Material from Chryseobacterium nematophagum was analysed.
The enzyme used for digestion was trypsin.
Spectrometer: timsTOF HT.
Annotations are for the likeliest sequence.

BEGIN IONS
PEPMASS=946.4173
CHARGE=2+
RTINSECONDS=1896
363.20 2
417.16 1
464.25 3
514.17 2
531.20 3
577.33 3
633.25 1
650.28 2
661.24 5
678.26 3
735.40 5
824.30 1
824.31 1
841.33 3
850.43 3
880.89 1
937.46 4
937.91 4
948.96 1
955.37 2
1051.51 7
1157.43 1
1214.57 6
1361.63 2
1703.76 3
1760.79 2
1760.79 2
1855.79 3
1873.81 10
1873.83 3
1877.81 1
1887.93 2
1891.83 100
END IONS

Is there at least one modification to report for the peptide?
No, none.

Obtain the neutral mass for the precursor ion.
Subtract 1.00728 from the m/z and multiply the result by 2: 1890.820 Da.

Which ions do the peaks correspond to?
363.20,y3
417.16,b5
464.25,y4
514.17,b6-NH3
531.20,b6
577.33,y5
650.28,a7
661.24,b7-NH3
678.26,b7
735.40,y7
824.31,b8-NH3
841.33,b8
850.43,y8
880.89,y17 2+
937.46,y9
937.91,precursor-NH3 2+
955.37,b9
1051.51,y10
1157.43,b11
1214.57,y11
1361.63,y12
1703.76,y16
1760.79,y17
1891.83,precursor

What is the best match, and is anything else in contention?
MGGGNNFYNSDGTLTSTR (confidence 99%)